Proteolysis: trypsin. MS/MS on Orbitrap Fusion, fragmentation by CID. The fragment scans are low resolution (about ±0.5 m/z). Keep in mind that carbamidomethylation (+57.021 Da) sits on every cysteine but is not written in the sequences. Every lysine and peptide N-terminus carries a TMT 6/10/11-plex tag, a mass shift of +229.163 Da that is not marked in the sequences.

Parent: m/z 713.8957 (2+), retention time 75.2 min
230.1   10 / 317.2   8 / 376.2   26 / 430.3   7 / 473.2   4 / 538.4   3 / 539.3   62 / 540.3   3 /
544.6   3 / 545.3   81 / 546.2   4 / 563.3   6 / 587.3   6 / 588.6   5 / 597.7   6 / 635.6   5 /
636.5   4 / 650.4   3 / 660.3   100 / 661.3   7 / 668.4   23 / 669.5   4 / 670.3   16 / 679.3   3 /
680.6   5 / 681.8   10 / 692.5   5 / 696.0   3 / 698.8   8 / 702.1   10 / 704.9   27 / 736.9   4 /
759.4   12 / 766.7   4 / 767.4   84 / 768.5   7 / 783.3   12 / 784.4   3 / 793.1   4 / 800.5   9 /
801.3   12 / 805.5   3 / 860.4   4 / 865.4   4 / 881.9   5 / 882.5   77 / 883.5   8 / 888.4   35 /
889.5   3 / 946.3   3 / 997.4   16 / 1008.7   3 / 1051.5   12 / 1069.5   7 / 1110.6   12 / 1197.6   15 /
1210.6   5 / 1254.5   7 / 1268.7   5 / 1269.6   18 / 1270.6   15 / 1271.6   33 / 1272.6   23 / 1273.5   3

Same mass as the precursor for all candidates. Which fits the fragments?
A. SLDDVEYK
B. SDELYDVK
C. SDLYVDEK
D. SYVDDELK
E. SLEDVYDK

Choice A, SLDDVEYK. b and y ions with a match: 14 for A, 4 for B, 6 for C, 4 for D and 6 for E.

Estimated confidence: almost certain, 99%
Assigned peaks: 317.2 (b1); 376.2 (y1); 430.3 (b2); 539.3 (y2); 540.3 (y2 M+1); 545.3 (b3); 546.2 (b3 M+1); 650.4 (y3-H2O); 660.3 (b4); 661.3 (b4 M+1); 668.4 (y3); 669.5 (y3 M+1); 704.9 (precursor-H2O²⁺); 759.4 (b5); 767.4 (y4); 768.5 (y4 M+1); 860.4 (a6); 865.4 (y5-NH3); 882.5 (y5); 883.5 (y5 M+1); 888.4 (b6); 889.5 (b6 M+1); 997.4 (y6); 1051.5 (b7); 1110.6 (y7)